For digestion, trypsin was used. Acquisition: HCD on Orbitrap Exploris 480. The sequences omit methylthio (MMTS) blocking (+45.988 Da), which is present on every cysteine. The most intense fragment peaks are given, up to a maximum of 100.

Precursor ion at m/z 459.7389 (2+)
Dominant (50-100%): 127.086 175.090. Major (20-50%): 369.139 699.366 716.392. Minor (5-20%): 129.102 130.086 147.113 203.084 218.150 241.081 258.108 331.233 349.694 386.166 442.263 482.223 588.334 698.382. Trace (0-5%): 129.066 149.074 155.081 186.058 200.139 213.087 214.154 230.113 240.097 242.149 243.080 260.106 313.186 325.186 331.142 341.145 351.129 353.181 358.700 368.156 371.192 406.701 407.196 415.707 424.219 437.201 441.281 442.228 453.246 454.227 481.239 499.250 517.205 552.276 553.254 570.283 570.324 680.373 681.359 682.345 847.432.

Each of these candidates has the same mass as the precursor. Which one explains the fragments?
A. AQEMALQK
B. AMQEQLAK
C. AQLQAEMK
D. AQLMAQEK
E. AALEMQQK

Option: B; peptide: AMQEQLAK. Tally of matched b and y ions: 3 for A, 10 for B, 5 for C, 4 for D and 3 for E.

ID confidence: 98%
Fragment matches: 175.090 (a(2)); 716.392 (y(6)); 699.366 (y(6)-NH3); 588.334 (y(5)); 218.150 (y(2)); 147.113 (y(1)); 386.166 (internal QEQ); 331.233 (y(3)); 203.084 (b(2)); 258.108 (internal QE); 129.102 (y(1)-H2O); 698.382 (y(6)-H2O); 349.694 (y(6)-H2O^2+); 130.086 (y(1)-NH3); 442.263 (y(4)-NH3); 368.156 (internal QEQ-H2O); 499.250 (internal QEQL); 240.097 (internal QE-H2O); 353.181 (internal EQL-H2O); 847.432 (y(7)); 260.106 (internal MQ); 424.219 (y(7)^2+); 570.324 (y(5)-H2O); 441.281 (y(4)-H2O); 371.192 (internal EQL); 200.139 (y(2)-H2O); 313.186 (internal QLA); 415.707 (y(7)-NH3^2+); 242.149 (internal QL); 230.113 (internal QE-CO); 442.228 (internal EQLA); 331.142 (b(3)); 517.205 (internal MQEQ); 214.154 (internal QL-CO); 358.700 (y(6)^2+)